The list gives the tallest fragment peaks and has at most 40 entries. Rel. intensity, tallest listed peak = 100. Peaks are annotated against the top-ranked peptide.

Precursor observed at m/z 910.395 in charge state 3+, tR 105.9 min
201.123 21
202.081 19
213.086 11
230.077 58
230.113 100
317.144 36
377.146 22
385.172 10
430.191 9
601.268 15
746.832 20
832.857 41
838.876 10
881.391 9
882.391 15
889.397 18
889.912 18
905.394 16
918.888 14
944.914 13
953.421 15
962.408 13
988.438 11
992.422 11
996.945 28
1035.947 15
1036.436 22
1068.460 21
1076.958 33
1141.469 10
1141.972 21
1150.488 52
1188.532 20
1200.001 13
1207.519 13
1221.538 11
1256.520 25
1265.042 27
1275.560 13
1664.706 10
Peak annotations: 230.113 is y2 +PN | 317.144 is y3 +S | 601.268 is y5 +HF | 1221.538 is y10 | 746.832 is y12²⁺ +DR | 1664.706 is y14 +GD | 832.857 is y14²⁺ | 889.397 is y15²⁺ +I | 953.421 is y16²⁺ +Q | 996.945 is y17²⁺ +S | 1076.958 is y18²⁺ +C[+57.0215] | 1150.488 is y19²⁺ +F | 1207.519 is y20²⁺ +N | 1265.042 is y21²⁺ +N[+0.9840] | 201.123 is b2 +SL | 430.191 is b4 +N[+0.9840]N | 213.086 is y2-NH3 | 944.914 is y16-NH3²⁺ | 988.438 is y17-NH3²⁺ | 1068.460 is y18-NH3²⁺ | 1141.972 is y19-NH3²⁺ | 1256.520 is y21-NH3²⁺ | 202.081 is N[+0.9840]N-CO internal | 230.077 is N[+0.9840]N internal | 377.146 is N[+0.9840]NF internal
Likeliest peptide: SLN[+0.9840]NFC[+57.0215]SQIGDDRPISYC[+57.0215]HFSPN (likely) / SLNN[+0.9840]FC[+57.0215]SQIGDDRPISYC[+57.0215]HFSPN (long shot)
Positional isomers that this scan does not fully resolve.
Species: Homo sapiens

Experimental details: The specimen is from Homo sapiens. Experimental condition: strain: K562; treatment: none (nuclear proteome); extract: nuclear extract, FASP digest; method: label-free, SAX fractionation; fraction: SAX pH 4. The fragmentation method was HCD.